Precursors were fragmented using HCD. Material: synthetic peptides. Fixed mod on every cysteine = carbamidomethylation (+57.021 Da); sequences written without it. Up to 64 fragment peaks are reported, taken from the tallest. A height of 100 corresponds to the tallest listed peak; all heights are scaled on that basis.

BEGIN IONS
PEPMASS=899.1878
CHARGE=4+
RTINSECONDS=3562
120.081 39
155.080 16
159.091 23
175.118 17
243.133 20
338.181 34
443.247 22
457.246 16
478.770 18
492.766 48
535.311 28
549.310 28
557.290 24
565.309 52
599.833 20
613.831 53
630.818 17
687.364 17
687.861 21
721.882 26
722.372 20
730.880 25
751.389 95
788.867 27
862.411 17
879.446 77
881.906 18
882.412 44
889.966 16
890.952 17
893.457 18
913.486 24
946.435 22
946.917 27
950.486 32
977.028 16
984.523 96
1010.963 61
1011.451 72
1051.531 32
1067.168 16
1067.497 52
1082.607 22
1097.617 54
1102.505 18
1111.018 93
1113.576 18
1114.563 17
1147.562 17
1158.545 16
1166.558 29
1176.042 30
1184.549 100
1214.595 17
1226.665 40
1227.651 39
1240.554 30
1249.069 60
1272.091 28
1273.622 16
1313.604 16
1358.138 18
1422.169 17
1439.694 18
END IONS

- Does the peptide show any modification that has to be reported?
  No modification to report.

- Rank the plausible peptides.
  GPLQFRDVAIEFSLEEWHCLDTAQWNLYR
Confidence in the match: near certain

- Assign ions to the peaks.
  - y18^2, 1184.549
- b9, 984.523
- y5, 751.389
- y17^2, 1111.018
- y6, 879.446
- y15^2, 1010.963
- y19^2, 1249.069
- b10, 1097.617
- b11^2, 613.831
- y4, 565.309
- y16^2, 1067.497
- b9^2, 492.766
- b11, 1226.665
- immonium F, 120.081
- y2, 338.181
- y7, 950.486
- y8, 1051.531
- y19-NH3^2, 1240.554
- y18-NH3^2, 1176.042
- y9, 1166.558
- b10^2, 549.310
- b21^2, 1272.091
- y12^2, 788.867
- b13-H2O^2, 721.882
- b13^2, 730.880
- b8, 913.486
- immonium W, 159.091
- y14^2, 946.435
- b12^2+i, 687.861
- int(IE), 243.133
- b13-NH3^2, 722.372
- b23^2, 1358.138
- y17-NH3^2, 1102.505
- y11, 1439.694
- y13^2, 881.906
- b20^2, 1214.595
- y1, 175.118
- y6-NH3, 862.411
- b24^2, 1422.169
- b12^2, 687.364
- b22-H2O^2, 1313.604
- b2, 155.080
- b8^2, 457.246

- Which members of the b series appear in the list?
  b2, b8, b9, b10, b11, b12, b13, b20, b21, b23 and b24.

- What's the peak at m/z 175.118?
  The peak at m/z 175.118 comes from y1, that is, the last residue (R), charge 1+.

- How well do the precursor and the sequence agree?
  The theoretical m/z is 899.1872, which gives an error of +0.6 ppm.

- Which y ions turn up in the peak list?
  y1, y2, y4, y5, y6, y7, y8, y9, y11, y12, y13, y14, y15, y16, y17, y18 and y19.